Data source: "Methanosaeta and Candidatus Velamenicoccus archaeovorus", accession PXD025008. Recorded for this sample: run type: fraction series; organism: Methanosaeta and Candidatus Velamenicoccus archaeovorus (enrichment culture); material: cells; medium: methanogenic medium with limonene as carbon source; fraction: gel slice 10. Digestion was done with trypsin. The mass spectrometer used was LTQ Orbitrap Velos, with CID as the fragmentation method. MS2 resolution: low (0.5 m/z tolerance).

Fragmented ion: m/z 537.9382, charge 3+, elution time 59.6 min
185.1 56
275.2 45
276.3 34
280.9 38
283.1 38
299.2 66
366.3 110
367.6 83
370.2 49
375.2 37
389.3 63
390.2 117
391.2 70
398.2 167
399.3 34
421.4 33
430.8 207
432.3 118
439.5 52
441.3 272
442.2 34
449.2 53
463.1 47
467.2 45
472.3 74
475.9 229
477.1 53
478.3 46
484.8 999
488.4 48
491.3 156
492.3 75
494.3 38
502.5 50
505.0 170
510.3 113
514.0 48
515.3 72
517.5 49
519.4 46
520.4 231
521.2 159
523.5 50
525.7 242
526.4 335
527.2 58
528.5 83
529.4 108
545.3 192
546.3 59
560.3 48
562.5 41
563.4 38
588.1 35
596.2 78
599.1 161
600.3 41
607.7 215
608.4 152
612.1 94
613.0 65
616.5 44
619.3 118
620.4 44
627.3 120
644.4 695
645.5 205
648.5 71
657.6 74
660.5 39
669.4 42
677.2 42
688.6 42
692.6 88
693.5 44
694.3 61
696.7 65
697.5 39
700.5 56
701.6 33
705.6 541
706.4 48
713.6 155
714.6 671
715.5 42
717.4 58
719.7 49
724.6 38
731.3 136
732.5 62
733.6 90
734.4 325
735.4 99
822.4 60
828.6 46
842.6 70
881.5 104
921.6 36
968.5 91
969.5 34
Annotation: 275.2 y2 +QK | 390.2 y3 +D | 491.3 y4 +T | 619.3 y5 +Q | 734.4 y6 +D | 881.5 y7 +F | 441.3 y7^2 | 968.5 y8 +S | 484.8 y8^2 | 607.7 y10^2 +FV | 714.6 y12^2 +NV | 185.1 b2 +AI | 299.2 b3 +N | 398.2 b4 +V | 545.3 b5 +F | 644.4 b6 +V | 731.3 b7 +S | 366.3 b7^2 | 612.1 b11^2 | 733.6 b13^2 +DQ | 432.3 y7-18^2 | 475.9 y8-18^2 | 705.6 y12-18^2 | 627.3 b6-17 | 430.8 b8-18^2 | 399.3 b4+i | 546.3 b5+i | 620.4 y5+i | 645.5 b6+i | 735.4 y6+i | 969.5 y8+i
Match: AINVFVSFDQTDQK
ID confidence: 0.99
Not ruled out: none
Elemental formula: C72H110N18O24 | Error: -0.8 ppm | Intensity explained: 57% | Cleavages seen: 12 of 13 | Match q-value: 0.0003 | Precursor neutral mass: 1610.793 Da | Order taken from the database: A1-I2